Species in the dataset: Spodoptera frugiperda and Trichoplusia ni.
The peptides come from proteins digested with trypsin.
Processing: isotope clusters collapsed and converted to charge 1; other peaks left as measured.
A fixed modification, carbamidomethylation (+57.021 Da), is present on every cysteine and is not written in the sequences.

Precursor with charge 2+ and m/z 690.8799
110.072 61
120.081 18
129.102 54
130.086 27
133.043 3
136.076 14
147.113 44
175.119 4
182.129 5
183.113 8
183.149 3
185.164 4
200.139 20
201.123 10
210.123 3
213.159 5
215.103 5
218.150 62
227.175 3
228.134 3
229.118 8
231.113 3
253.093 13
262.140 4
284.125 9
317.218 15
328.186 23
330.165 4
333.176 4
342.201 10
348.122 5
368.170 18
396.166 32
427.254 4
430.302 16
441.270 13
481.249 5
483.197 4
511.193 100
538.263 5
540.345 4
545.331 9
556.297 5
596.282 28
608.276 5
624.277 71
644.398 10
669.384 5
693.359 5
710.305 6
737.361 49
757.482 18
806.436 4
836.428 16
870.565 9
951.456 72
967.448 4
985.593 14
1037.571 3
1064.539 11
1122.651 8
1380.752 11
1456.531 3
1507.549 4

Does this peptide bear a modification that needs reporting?
Yes. Modification list: cyclisation to pyroglutamate on the N-terminus.

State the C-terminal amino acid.
Lysine [K].

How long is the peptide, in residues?
Peptide length = 12 residues.

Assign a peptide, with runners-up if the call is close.
(-17.03)-QFHDILVDLVAK [secure, 99%]

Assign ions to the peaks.
147.113 = y1, 218.150 = y2, 317.218 = y3, 430.302 = y4, 545.331 = y5, 644.398 = y6, 757.482 = y7, 870.565 = y8, 985.593 = y9, 1122.651 = y10, 396.166 = b3, 511.193 = b4, 624.277 = b5, 737.361 = b6, 836.428 = b7, 951.456 = b8, 1064.539 = b9, 129.102 = y1-H2O, 130.086 = y1-NH3, 200.139 = y2-H2O, 201.123 = y2-NH3, 231.113 = a2, 368.170 = a3, 483.197 = a4, 596.282 = a5, 1380.752 = p, 185.164 = LV-CO internal, 213.159 = LV internal, 215.103 = VD internal, 227.175 = IL internal, 229.118 = DI internal, 253.093 = HD internal, 328.186 = LVD internal, 342.201 = DIL internal, 427.254 = VDLV internal, 441.270 = DILV internal, 110.072 = immonium H, 120.081 = immonium F

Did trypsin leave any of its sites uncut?
No.